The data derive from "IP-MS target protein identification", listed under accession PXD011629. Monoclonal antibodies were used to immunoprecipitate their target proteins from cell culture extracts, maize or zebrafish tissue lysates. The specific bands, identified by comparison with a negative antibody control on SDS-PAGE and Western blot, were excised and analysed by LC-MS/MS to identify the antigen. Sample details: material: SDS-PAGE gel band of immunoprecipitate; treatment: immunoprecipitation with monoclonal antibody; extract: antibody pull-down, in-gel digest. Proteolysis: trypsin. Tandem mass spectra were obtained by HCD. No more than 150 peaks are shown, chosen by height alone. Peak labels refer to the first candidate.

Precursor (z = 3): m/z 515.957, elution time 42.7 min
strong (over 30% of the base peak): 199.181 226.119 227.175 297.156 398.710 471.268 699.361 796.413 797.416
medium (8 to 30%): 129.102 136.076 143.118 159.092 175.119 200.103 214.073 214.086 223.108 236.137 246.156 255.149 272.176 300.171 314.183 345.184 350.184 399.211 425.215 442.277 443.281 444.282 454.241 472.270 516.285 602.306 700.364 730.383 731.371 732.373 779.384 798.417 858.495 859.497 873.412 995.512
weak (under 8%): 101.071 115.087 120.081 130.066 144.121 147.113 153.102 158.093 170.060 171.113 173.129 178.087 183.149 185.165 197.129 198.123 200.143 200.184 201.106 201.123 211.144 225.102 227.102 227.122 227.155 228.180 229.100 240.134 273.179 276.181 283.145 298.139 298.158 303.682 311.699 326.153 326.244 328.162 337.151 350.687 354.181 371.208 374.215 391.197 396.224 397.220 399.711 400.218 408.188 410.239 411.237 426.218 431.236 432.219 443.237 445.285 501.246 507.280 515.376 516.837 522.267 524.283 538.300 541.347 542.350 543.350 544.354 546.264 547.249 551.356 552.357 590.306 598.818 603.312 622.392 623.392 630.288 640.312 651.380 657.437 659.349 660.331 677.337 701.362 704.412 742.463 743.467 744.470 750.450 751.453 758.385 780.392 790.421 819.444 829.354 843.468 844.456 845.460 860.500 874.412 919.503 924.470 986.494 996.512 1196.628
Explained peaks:
175.119 y1
374.215 y3
471.268 y4
236.137 y4 2+
602.306 y5
699.361 y6
350.184 y6 2+
796.413 y7
398.710 y7 2+
924.470 y8
995.512 y9
227.175 b2
326.244 b3
551.356 b5
622.392 b6
750.450 b7
158.093 y1-NH3
454.241 y4-NH3
779.384 y7-NH3
199.181 a2
197.129 int(VP)
198.123 int(PQ-CO)
200.103 int(QA)
201.106 int(PM-CO)
226.119 int(PQ)
229.100 int(PM)
297.156 int(PQA)
326.153 int(PPM)
328.162 int(QAQ)
396.224 int(VPQA)
425.215 int(PQAQ)
522.267 int(PQAQP)
101.071 Imm-Q
200.184 a2 isotope
227.122 int(PQ) isotope
228.180 b2 isotope
298.158 int(PQA) isotope
350.687 y6 2+ isotope
399.211 y7 2+ isotope
399.711 y7 2+ 2nd isotope
426.218 int(PQAQ) isotope
472.270 y4 isotope
552.357 b5 isotope
603.312 y5 isotope
700.364 y6 isotope
701.362 y6 2nd isotope
751.453 b7 isotope
780.392 y7-NH3 isotope
797.416 y7 isotope
798.417 y7 2nd isotope
996.512 y9 isotope
Sequences that fit:
  LLVPQAQPPMPAQR (0.98)
Matched intensity: 54%
Bond coverage: 10 of 13
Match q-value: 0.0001
From protein: SWI/SNF-related matrix-associated actin-dependent regulator of chromatin subfamily D member 2 (SMARCD2, Q92925)
Location: 119-132
Taxon: Homo sapiens